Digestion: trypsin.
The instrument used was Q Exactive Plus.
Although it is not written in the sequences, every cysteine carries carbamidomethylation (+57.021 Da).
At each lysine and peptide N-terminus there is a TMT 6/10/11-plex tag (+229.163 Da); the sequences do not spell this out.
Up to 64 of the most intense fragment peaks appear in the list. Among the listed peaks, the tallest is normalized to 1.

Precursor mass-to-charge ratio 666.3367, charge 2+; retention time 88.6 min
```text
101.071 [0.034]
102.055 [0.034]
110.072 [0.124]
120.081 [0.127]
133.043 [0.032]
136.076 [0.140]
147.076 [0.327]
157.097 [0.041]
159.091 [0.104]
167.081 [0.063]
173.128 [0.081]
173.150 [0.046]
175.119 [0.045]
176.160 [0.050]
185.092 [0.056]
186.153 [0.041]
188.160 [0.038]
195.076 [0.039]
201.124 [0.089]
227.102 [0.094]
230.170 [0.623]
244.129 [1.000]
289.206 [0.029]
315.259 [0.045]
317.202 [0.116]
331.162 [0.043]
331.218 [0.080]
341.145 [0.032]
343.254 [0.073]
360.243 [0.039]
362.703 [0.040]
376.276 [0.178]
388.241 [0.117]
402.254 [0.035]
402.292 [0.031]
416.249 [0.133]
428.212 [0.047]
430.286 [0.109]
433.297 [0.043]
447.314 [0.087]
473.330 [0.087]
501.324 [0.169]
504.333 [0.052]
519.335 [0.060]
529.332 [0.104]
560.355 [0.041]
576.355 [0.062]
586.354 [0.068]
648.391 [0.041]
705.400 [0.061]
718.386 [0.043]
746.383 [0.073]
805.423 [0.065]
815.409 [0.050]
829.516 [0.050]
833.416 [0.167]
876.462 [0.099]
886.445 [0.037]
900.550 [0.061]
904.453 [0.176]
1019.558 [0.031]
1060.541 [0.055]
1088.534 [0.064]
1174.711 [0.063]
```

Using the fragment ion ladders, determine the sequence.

The precursor's neutral mass is 1330.659 Da, given m/z 666.3367 and charge 2+.

y series, C-terminal end first, starting from the mass of water plus a proton (19.018):
y1 147.076: +128.058 = Q
y2 244.129: +97.053 = P
y3 331.162: +87.033 = S
y4 428.212: +97.050 = P
What remains between the final y ion and the whole peptide (MH+)? 903.45 = a gap of unknown composition

b series, reading in from the N-terminus, initial value a proton (1.007):
b1 416.249: +415.242 = W with the terminal +229.16
b2 529.332: +113.083 = L/I
b3 586.354: +57.022 = G
b4 746.383: +160.029 = C(+57.02)
b5 833.416: +87.033 = S
b6 904.453: +71.037 = A
b8 1088.534: +184.081 = possibly P + S
MH+ - H2O - last b ion: 225.12 = possibly P + Q

Peptide match WLGCSAPSPQ; calc. mass 1330.654 Da. Caveat: nothing in these steps tells L from I.

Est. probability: 99%
What each peak is:
147.076 → y1
244.129 → y2
331.162 → y3
428.212 → y4
416.249 → b1
529.332 → b2
586.354 → b3
746.383 → b4
833.416 → b5
904.453 → b6
1088.534 → b8
227.102 → y2-NH3
815.409 → b5-H2O
886.445 → b6-H2O
718.386 → a4
805.423 → a5
876.462 → a6
1060.541 → a8
101.071 → imm(Q)
133.043 → imm(C(cam))
159.091 → imm(W)
230.170 → tag ion